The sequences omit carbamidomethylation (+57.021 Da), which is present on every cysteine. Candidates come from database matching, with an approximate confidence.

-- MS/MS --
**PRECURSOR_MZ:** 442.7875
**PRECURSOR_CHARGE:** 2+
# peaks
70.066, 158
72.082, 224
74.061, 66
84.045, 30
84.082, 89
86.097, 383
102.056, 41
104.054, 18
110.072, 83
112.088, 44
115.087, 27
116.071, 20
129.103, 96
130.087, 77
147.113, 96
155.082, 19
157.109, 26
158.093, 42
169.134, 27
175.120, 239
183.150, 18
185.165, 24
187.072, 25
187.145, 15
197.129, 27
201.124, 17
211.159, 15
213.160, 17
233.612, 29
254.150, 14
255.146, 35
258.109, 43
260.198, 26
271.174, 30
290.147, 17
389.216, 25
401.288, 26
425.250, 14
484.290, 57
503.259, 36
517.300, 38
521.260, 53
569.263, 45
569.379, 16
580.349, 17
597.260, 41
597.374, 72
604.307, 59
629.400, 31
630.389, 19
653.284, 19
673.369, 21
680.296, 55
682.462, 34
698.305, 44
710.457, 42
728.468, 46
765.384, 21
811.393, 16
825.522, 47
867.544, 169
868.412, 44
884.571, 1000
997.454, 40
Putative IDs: {"RVVEIIR": 0.60, "RVVELLR": 0.40}
These differ only by I and L, which have the same mass.
Annotation under the best match: 884.571 (parent+), 86.097 (Imm-L/I), 175.120 (y1+), 72.082 (Imm-V), 597.374 (b5+), 484.290 (b4+), 728.468 (y6+), 112.088 (Imm-R-NH3), 158.093 (y1-NH3+), 710.457 (b6+), 102.056 (Imm-E), 682.462 (a6+), 629.400 (y5+), 271.174 (y2-NH3+), 84.045 (Imm-E-H2O), 157.109 (y1-H2O+), 401.288 (y3+), 580.349 (b5-NH3+), 569.379 (a5+)

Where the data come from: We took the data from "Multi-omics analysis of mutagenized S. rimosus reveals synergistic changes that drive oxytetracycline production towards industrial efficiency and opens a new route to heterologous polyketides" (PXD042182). Source organism: Streptomyces rimosus subsp. rimosus. Sample details: material: cells. Digestion: trypsin. The experiment used Q Exactive HF as its mass spectrometer. Multiply charged fragments may be listed at their singly charged m/z, since the data were charge-deconvoluted.